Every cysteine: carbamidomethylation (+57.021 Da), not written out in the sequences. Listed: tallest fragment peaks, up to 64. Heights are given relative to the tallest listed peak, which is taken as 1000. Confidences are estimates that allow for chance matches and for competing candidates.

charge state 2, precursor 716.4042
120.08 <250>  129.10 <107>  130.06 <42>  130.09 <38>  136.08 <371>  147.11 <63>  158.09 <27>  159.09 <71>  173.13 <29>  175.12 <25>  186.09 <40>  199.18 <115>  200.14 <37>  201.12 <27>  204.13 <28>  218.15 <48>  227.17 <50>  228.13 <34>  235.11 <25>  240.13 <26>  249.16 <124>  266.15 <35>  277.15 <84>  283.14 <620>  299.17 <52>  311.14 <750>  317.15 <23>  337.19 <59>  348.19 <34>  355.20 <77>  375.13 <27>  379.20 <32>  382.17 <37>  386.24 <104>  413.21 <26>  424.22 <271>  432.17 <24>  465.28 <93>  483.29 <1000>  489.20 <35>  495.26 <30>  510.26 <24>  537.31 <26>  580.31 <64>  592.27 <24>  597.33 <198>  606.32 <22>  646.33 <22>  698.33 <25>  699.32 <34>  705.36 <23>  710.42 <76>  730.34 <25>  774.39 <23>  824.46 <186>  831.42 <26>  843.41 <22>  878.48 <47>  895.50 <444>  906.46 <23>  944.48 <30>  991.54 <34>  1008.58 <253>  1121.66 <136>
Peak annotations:
120.08 → Imm-F
129.10 → y1-18
130.09 → y1-17
136.08 → Imm-Y
147.11 → y1
158.09 → AN-28 internal
186.09 → AN internal
199.18 → LI-28 internal
200.14 → y2-18
201.12 → y2-17
218.15 → y2
227.17 → LI internal
228.13 → NL internal
240.13 → PAA internal
249.16 → YL-28 internal
266.15 → PPA internal
277.15 → YL internal
283.14 → a2
299.17 → y6(2+)
311.14 → b2
337.19 → PPAA internal
386.24 → y4
413.21 → ANLN internal
424.22 → b3
483.29 → y5
537.31 → b4
580.31 → y6-17
597.33 → y6
705.36 → b6-17
710.42 → y7
824.46 → y8
878.48 → y9-17
895.50 → y9
1008.58 → y10
1121.66 → y11
Putative peptide: FYLIANLNPPAAK, probability 99%
Modifications: none; Mass error: +1.2 ppm; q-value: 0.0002; Taxon: Segatella baroniae; Neutral mass: 1430.794 Da

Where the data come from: Taxon: Segatella baroniae B14. Conditions of this sample: strain: B14; material: cells; medium: M2-B. Proteolytic enzyme: trypsin. Recorded with HCD fragmentation (instrument: Q Exactive HF).